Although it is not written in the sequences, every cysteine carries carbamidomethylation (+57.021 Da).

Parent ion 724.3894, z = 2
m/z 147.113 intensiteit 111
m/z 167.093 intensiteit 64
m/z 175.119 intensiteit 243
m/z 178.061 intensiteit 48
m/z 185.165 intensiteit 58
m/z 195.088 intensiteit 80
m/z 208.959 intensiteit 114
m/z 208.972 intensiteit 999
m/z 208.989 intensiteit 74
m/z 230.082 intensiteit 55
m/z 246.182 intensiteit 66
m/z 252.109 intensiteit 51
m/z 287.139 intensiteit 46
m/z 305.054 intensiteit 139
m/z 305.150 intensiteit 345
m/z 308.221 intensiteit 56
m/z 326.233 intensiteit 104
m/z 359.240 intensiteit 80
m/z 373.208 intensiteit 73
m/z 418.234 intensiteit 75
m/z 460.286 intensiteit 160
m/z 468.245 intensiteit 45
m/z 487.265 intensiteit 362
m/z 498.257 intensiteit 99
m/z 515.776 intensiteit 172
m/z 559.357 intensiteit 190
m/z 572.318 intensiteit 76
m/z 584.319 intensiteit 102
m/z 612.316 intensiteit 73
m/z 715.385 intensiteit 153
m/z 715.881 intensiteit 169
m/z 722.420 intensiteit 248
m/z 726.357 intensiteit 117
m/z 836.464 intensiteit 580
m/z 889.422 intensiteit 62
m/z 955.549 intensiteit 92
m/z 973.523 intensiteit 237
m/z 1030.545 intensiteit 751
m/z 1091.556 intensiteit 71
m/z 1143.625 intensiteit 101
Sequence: [Formyl]-LYLGHNYVTAIR (0.85); alternatively something unlisted (0.15)
Modified residues: formylation on the N-terminus
Molecular formula: C67H102N18O18
Calculated monoisotopic mass: 1446.7619 Da
Precursor mass error: +1.6 ppm
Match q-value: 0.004
From protein: Serotransferrin (Tf, Q921I1)
Protein positions: 332-343
Protein's organism: Mus musculus
Residues the ladder does not order: L1-Y2, A10-I11
Peaks accounted for:
- 167.093: int(GH-CO)
- 175.119: y1
- 195.088: int(GH)
- 252.109: int(HN)
- 287.139: b2-H2O
- 305.150: b2
- 359.240: y3
- 418.234: b3
- 460.286: y4
- 487.265: y8 2+
- 515.776: y9 2+
- 559.357: y5
- 572.318: y10 2+
- 584.319: a5
- 612.316: b5
- 715.385: precursor-H2O 2+
- 715.881: precursor-NH3 2+
- 722.420: y6
- 726.357: b6
- 836.464: y7
- 889.422: b7
- 973.523: y8
- 1030.545: y9
- 1143.625: y10

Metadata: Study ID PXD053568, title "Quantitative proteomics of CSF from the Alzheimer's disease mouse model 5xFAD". Sample: Mus musculus. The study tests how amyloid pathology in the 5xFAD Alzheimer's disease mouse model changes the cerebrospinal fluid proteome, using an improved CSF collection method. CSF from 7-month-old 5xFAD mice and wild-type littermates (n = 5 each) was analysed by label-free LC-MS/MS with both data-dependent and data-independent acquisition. Experimental condition: material: cerebrospinal fluid. Proteolytic enzyme: trypsin. Instrument: Q Exactive HF, HCD.